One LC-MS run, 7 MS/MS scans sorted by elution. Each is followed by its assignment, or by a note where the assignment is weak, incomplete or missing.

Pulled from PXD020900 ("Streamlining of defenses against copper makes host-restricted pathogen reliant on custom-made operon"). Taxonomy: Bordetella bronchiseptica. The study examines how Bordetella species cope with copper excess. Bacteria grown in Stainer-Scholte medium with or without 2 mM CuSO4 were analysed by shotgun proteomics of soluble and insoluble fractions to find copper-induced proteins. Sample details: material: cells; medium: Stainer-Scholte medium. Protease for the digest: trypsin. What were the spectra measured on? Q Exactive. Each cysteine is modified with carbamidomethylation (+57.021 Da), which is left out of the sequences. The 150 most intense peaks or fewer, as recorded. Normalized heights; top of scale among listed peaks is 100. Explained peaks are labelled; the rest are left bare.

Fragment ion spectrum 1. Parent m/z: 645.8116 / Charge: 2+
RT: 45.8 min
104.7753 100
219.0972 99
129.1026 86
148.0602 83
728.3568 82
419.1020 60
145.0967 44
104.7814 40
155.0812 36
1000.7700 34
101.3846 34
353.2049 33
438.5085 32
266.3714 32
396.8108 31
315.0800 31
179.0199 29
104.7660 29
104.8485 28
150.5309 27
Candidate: KHTASM(ox)VFDAAP
Estimated probability: 60%
Could also be: none of these, 40%

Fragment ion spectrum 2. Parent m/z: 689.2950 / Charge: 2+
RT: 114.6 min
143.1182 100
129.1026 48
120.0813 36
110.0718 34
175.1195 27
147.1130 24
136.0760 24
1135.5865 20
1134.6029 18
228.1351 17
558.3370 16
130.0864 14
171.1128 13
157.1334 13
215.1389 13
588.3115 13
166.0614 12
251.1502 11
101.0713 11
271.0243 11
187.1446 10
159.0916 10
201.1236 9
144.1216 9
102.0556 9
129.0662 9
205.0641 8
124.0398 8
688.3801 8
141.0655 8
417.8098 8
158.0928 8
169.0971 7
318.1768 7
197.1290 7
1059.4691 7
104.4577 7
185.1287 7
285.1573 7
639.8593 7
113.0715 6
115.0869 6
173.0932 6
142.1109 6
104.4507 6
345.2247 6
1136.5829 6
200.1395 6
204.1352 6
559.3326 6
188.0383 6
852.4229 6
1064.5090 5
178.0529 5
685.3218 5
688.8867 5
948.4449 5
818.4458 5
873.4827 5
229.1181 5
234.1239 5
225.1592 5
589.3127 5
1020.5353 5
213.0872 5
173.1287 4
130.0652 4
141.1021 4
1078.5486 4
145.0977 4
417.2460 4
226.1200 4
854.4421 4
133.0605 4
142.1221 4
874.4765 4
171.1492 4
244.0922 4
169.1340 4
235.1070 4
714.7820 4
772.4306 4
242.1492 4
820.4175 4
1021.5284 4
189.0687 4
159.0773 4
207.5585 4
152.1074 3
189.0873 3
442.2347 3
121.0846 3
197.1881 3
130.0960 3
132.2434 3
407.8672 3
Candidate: not identified

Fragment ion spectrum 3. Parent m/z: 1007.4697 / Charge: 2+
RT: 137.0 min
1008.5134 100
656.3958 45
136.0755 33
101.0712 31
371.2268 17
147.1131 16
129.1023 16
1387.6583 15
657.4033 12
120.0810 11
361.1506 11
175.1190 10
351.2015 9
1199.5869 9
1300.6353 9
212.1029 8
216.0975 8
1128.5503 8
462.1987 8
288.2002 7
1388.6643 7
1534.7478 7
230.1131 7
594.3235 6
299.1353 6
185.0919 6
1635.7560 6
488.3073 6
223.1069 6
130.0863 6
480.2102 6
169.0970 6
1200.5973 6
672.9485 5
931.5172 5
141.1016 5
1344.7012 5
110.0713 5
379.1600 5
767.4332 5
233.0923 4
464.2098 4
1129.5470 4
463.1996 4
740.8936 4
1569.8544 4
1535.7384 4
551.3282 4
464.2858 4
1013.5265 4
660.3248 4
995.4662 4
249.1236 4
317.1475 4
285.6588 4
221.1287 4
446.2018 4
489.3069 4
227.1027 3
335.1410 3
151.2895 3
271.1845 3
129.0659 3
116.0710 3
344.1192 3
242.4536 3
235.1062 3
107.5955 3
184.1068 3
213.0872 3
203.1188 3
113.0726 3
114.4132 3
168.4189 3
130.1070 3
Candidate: no confident match

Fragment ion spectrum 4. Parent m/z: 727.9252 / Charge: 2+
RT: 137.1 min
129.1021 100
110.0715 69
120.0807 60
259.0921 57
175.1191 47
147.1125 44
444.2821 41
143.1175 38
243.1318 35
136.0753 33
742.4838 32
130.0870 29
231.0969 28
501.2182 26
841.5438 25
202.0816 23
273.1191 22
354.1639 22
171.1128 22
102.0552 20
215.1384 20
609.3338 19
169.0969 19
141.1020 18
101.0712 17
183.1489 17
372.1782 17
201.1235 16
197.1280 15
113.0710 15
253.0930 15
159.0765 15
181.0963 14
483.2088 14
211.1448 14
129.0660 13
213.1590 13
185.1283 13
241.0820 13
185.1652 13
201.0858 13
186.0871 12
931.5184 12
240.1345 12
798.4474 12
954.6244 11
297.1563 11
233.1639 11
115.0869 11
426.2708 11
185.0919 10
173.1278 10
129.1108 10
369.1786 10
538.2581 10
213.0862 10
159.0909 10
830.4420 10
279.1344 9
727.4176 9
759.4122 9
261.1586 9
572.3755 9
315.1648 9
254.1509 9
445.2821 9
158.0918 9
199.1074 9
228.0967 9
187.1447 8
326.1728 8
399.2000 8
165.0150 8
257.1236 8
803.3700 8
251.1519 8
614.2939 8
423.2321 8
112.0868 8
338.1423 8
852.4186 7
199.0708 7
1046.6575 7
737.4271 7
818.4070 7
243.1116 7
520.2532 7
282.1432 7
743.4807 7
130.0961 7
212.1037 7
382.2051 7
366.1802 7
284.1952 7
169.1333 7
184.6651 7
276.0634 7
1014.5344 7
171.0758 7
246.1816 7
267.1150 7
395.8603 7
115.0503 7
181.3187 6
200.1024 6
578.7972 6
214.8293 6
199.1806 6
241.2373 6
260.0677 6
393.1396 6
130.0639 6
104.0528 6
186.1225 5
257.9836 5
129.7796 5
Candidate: no reliable match

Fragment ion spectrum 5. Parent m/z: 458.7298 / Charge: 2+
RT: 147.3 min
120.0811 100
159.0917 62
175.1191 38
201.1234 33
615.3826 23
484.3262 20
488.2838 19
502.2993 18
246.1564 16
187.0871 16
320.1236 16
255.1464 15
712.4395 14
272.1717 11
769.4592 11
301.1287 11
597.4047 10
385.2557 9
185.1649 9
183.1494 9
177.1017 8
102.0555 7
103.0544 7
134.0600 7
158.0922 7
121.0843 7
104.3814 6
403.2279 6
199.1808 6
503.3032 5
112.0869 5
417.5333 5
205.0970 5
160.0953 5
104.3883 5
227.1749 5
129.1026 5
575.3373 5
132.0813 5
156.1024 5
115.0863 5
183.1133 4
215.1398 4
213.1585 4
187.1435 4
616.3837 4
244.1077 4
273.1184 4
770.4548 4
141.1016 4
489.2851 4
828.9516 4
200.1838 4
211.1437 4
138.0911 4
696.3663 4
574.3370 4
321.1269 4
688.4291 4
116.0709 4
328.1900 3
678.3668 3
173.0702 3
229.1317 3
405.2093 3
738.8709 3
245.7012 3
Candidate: no confident match
Seems to contain ions of: FGDIVLPR (2+, m/z 458.77): y(1) at 175.1191; b(2) at 205.0970; y(2) at 272.1717; b(3) at 320.1236; y(3) at 385.2557; y(4) at 484.3262; y(5) at 597.4047; y(6) at 712.4395; y(7) at 769.4592

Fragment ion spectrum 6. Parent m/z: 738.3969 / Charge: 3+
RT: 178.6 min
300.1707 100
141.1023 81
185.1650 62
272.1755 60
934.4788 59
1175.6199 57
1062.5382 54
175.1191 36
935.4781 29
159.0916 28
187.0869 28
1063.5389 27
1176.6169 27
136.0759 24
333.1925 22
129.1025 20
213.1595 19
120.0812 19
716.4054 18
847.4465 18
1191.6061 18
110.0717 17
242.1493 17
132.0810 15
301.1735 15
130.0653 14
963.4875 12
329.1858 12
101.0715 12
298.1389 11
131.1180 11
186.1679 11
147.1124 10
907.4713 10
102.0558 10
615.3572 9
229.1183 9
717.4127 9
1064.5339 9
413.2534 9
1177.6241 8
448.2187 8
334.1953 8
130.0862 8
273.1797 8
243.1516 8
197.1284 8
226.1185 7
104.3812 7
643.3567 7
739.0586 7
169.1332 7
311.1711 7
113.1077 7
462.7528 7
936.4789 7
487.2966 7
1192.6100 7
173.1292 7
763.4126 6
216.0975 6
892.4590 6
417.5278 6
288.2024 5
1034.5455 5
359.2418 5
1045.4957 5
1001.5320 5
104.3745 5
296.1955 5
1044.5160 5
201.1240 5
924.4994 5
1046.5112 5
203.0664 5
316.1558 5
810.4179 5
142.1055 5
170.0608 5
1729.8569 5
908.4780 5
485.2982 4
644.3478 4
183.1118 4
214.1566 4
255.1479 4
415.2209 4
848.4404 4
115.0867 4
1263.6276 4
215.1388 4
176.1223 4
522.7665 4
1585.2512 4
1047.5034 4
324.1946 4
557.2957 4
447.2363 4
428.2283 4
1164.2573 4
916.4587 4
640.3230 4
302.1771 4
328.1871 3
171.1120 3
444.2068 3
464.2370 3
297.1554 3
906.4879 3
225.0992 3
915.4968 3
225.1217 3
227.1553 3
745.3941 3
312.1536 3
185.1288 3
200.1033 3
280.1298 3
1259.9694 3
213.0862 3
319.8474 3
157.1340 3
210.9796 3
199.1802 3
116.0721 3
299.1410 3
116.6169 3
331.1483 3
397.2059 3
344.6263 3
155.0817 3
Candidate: no reliable match

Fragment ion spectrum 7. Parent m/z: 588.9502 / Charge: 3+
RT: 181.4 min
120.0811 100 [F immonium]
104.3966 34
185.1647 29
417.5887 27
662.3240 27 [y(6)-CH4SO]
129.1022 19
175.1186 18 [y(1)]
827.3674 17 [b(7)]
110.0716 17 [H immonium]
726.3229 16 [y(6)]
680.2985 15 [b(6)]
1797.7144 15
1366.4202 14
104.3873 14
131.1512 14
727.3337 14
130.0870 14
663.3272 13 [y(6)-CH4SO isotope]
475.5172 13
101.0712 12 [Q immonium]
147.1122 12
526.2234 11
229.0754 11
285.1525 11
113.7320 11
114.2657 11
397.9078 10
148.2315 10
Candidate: EHDVQAFLVGEAFM(ox)R
Estimated probability: 85%
Could also be: none of these, 15%
Elemental formula: C78H117N21O24S | Calculated mass: 1763.8301 Da | Intensity explained: 44%